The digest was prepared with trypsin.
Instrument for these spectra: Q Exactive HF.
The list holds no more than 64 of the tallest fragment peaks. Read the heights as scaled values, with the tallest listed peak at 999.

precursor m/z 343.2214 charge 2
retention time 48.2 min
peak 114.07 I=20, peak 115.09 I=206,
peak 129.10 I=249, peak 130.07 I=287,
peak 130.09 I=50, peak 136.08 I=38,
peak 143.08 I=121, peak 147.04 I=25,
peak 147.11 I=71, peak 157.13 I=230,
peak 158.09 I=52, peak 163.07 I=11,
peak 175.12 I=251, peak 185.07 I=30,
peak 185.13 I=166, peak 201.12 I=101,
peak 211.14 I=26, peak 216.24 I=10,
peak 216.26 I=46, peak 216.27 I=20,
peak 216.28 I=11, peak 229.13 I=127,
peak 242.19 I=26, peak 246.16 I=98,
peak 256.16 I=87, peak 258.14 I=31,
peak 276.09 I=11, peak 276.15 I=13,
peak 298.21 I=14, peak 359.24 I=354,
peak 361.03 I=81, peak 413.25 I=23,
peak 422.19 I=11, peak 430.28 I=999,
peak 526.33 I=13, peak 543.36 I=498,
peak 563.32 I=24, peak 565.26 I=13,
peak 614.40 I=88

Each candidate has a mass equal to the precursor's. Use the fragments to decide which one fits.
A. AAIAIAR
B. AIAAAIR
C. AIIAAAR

Candidate A. A count of matched b and y ions gives 8 for A, 6 for B and 5 for C.

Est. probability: 99%
Annotation:
* 115.09 = a2
* 143.08 = b2
* 157.13 = internal-AI-CO
* 158.09 = y1-NH3
* 175.12 = y1
* 185.13 = internal-AI
* 229.13 = y2-NH3
* 246.16 = y2
* 256.16 = b3
* 298.21 = internal-IAI
* 359.24 = y3
* 413.25 = y4-NH3
* 430.28 = y4
* 526.33 = y5-NH3
* 543.36 = y5
* 614.40 = y6